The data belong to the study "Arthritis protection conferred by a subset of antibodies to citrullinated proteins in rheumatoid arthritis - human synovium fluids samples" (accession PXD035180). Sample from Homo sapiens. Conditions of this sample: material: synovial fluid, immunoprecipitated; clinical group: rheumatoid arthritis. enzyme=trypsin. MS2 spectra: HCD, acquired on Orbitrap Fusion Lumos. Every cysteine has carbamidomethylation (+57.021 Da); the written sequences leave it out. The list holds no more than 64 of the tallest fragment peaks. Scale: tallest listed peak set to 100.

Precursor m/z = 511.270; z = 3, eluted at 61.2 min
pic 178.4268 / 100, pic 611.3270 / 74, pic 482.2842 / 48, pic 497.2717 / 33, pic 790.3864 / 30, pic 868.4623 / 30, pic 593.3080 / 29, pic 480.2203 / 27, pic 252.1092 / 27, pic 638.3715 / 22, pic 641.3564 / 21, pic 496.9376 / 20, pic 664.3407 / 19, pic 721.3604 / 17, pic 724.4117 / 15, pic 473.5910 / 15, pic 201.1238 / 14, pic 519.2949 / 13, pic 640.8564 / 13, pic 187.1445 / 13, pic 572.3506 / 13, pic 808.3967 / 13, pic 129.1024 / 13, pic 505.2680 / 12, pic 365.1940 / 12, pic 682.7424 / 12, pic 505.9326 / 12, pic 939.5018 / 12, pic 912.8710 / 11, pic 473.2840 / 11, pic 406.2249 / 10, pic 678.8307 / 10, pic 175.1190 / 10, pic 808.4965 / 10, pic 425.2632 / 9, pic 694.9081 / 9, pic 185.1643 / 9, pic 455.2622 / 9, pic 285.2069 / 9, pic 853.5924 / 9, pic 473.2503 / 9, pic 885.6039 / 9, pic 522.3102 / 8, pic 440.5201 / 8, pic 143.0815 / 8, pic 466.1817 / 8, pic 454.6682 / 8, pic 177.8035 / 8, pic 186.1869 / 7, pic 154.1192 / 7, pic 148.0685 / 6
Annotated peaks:
175.12 y1 +R
425.26 y3 +HL
482.28 y4 +G
611.33 y5 +E
724.41 y6 +L
406.22 y7++ +S
868.46 y8 +G
939.50 y9 +A
640.86 y12++ +LDI
252.11 b2 +[+43.0058]-AH
365.19 b3 +L
480.22 b4 +D
593.31 b5 +I
664.34 b6 +A
721.36 b7 +G
808.40 b8 +S
790.39 b8-H2O
505.27 precursor-H2O+++
201.12 int SL
Top hit: [+43.0058]-AHLDIAGSLEGHLR (confidence 85%)
Modified residues: carbamylation on the N-terminus
Molecular formula: C65H106N22O21
Monoisotopic mass: 1530.7903 Da
Explained intensity: 48%
Taxon: Homo sapiens
Precursor neutral mass: 1530.788 Da
Order not fixed by the main ion series: A1-H2, H12-L13